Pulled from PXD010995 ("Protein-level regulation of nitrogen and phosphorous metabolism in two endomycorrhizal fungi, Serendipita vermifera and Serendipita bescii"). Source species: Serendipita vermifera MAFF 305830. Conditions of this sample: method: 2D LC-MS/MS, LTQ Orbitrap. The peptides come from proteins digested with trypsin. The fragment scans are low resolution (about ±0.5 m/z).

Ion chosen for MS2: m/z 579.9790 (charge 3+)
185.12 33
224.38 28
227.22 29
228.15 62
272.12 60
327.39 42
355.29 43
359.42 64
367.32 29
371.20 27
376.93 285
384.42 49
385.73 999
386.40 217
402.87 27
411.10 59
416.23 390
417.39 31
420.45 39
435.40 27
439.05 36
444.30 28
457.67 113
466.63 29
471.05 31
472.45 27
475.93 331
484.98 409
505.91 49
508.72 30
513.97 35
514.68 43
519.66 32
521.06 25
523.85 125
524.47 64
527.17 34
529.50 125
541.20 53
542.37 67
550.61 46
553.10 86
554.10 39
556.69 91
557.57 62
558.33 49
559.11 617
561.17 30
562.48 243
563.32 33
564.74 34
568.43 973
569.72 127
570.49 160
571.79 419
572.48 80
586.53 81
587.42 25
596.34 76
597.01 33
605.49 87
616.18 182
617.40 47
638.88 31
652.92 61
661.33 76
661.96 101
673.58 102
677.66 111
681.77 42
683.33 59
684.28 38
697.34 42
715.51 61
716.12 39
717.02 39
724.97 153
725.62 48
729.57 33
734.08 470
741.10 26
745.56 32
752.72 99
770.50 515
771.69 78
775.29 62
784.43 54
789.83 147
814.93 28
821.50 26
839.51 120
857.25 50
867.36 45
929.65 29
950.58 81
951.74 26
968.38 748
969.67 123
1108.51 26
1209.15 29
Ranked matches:
1) (cam)-LTLSHETEPSGIGALR, probable
Modified residues: carbamidomethylation on the N-terminus; Error: +5.4 ppm; Matched intensity: 55%; Backbone bonds with an ion: 10 of 15; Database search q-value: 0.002; Measured neutral mass: 1736.915 Da; Residues the ladder does not order: L1-T2, H5-T7, A14-R16
Peaks accounted for:
- 385.73: y8++
- 568.43: y6-H2O+
- 968.38: b8+
- 770.50: y8+
- 734.08: y14++
- 484.98: b8++
- 416.23: y4+
- 475.93: b8-H2O++
- 376.93: y8-H2O++
- 724.97: y14-H2O++
- 529.50: y5+
- 839.51: b7+
- 677.66: y13++
- 673.58: y7+
- 661.96: b12++
- 605.49: b11++
- 586.53: y6+
- 950.58: b8-H2O+
- 771.69: y8+ isotope
- 359.42: y3+
- 272.12: b2+
- 417.39: y4+ isotope
- 367.32: b3-H2O+
- 472.45: b4+
- 821.50: b7-H2O+
- 951.74: b8-H2O+ isotope
- 587.42: y6+ isotope